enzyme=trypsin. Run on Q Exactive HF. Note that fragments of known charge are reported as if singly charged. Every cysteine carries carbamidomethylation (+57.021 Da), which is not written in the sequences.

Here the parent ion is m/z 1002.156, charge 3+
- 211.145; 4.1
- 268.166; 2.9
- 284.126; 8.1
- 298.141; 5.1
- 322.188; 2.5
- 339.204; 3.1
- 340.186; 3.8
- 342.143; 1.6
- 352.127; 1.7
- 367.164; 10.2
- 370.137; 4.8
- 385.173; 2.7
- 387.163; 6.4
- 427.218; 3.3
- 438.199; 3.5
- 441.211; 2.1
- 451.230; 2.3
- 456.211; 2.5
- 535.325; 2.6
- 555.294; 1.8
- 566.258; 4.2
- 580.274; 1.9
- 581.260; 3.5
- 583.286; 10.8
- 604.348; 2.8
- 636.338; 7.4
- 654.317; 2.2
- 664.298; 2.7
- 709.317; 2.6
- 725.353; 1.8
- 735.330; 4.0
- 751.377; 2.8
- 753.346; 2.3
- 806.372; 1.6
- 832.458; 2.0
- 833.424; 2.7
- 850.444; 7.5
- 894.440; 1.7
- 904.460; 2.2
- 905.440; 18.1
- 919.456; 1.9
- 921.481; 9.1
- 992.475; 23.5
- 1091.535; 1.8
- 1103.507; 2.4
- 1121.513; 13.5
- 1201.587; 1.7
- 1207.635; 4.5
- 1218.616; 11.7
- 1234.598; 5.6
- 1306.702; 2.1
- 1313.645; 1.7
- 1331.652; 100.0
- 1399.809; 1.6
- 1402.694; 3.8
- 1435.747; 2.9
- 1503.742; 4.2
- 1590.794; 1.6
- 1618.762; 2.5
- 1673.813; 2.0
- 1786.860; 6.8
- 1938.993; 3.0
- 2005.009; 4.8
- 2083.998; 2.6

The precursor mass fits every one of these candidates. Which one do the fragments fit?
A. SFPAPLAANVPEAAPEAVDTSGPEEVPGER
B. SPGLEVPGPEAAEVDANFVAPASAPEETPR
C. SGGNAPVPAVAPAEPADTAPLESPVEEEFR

C. b and y ions with a match: 0 for A, 1 for B and 21 for C.

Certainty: confident
Peak labels: 1331.65 = y11, 992.48 = y8, 905.44 = y7, 1121.51 = y9, 1218.62 = b14, 583.29 = b7, 921.48 = b11, 284.13 = PAD internal, 850.44 = b10, 1786.86 = y16, 387.16 = b5, 1234.60 = y10, 298.14 = PAE internal, 370.14 = b5-NH3, 1503.74 = y13, 566.26 = b7-NH3, 211.15 = PL internal, 1402.69 = y12, 340.19 = PLE internal, 581.26 = PAEPAD internal, 427.22 = PLES internal, 339.20 = PAVA internal, 268.17 = APV internal, 751.38 = b9, 833.42 = b10-NH3, 385.17 = PADT internal, 2084.00 = y19, 535.33 = PVPAVA internal, 709.32 = y5, 456.21 = PADTA internal, 322.19 = y2, 1618.76 = y14, 1103.51 = y9-H2O, 451.23 = y3, 904.46 = b11-NH3, 1673.81 = b19, 580.27 = y4, 555.29 = a7, 1201.59 = b14-NH3, 1313.65 = y11-H2O